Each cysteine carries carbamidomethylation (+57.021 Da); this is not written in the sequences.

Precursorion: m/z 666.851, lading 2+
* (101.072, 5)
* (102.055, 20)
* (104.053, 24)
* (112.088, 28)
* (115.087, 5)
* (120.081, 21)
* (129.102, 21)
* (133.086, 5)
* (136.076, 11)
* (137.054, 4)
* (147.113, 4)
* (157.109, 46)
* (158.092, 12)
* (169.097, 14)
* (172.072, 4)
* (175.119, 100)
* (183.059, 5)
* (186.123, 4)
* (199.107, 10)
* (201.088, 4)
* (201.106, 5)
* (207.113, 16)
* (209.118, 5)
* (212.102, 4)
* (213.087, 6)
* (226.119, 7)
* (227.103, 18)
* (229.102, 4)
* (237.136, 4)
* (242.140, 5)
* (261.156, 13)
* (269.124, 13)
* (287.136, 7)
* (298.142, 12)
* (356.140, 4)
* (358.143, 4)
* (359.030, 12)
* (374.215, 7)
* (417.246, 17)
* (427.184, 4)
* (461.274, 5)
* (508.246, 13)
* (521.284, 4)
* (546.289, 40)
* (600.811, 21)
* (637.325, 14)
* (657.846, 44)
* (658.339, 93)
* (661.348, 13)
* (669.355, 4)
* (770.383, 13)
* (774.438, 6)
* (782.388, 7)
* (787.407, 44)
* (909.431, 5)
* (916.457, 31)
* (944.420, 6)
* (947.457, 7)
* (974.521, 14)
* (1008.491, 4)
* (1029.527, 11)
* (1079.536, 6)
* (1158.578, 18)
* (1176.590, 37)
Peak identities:
175.119: y1
417.246: y3
546.289: y4
909.431: y7
1008.491: y8
1079.536: y9
1176.590: y10
787.407: b7
916.457: b8
1029.527: b9
1158.578: b10
157.109: y1-H2O
158.092: y1-NH3
287.136: y2-NH3
237.136: b2-NH3
770.383: b7-NH3
657.846: parent-H2O^2
658.339: parent-NH3^2
169.097: int PA
102.055: Imm-E
112.088: Imm-R-NH3
120.081: Imm-F
Suggested sequence: RPAVTFDEIER (0.99)
Mods: none
Formula: C58H93N17O19
Monoisotopic mass: 1331.6834 Da
Share of listed intensity explained: 63%
Backbone bonds with an ion: 8 of 10
Protein's organism: Myxococcus xanthus
Measured neutral mass: 1331.687 Da
Peptide ends: one end was not made by the enzyme

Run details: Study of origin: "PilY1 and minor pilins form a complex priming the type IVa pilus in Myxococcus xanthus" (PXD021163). The sample analysed here came from Myxococcus xanthus DK 1622. Sample details: strain: DK1622 derivative. The sample was digested using trypsin. Instrument of acquisition: Q Exactive.